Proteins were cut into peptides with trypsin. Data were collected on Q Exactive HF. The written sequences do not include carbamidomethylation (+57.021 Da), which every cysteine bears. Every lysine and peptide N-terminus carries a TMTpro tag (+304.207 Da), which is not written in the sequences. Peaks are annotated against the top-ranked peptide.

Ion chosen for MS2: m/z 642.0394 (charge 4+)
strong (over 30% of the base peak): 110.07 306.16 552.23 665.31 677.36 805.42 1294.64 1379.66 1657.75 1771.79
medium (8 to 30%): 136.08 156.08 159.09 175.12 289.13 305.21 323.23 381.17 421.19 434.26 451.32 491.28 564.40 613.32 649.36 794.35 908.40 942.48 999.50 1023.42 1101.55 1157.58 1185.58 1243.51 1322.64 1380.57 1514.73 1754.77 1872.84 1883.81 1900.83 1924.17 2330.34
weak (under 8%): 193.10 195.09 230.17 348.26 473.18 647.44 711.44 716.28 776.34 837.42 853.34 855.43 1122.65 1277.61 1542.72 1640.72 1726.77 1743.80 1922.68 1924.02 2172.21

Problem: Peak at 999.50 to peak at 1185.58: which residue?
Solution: The interval measures 186.08 and matches tryptophan (W), residue mass 186.08.

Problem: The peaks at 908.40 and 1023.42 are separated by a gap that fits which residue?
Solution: The gap amounts to 115.02; the matching residue is aspartate (D) at residue mass 115.03.

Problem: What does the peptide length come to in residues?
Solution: 18 residues long.

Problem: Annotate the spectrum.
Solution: [(110.07, "Imm-H"), (136.08, "Imm-Y"), (159.09, "Imm-W"), (175.12, "y1"), (195.09, "internal-HG"), (289.13, "y2-NH3"), (305.21, "cleaved tag"), (306.16, "y2"), (381.17, "internal-HGW"), (421.19, "y3"), (434.26, "b1"), (473.18, "internal-HGYD"), (491.28, "b2"), (552.23, "y4"), (649.36, "a3"), (665.31, "y5"), (677.36, "b3"), (776.34, "y6-H2O"), (794.35, "y6"), (805.42, "b4"), (908.40, "y7"), (942.48, "b5"), (999.50, "b6"), (1023.42, "y8"), (1157.58, "a7"), (1185.58, "b7"), (1243.51, "y10"), (1294.64, "a8"), (1322.64, "b8"), (1379.66, "b9"), (1380.57, "y11"), (1514.73, "a10"), (1542.72, "b10"), (1640.72, "b11-NH3"), (1657.75, "b11"), (1743.80, "a12"), (1754.77, "b12-NH3"), (1771.79, "b12"), (1872.84, "a13"), (1883.81, "b13-NH3"), (1900.83, "b13")]

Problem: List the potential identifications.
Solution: EGWQHGWHGYDNELMDMR
Certainty: firm, 99%

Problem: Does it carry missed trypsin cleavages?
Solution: There are none.

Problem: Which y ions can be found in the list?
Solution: y1, y2, y3, y4, y5, y6, y7, y8, y10 and y11.

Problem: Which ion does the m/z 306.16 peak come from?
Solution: m/z 306.16, ion y2, the last 2 residues (MR), charge 1+.

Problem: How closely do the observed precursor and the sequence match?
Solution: Since the calculated m/z is 642.0394, the error works out to 0.0 ppm.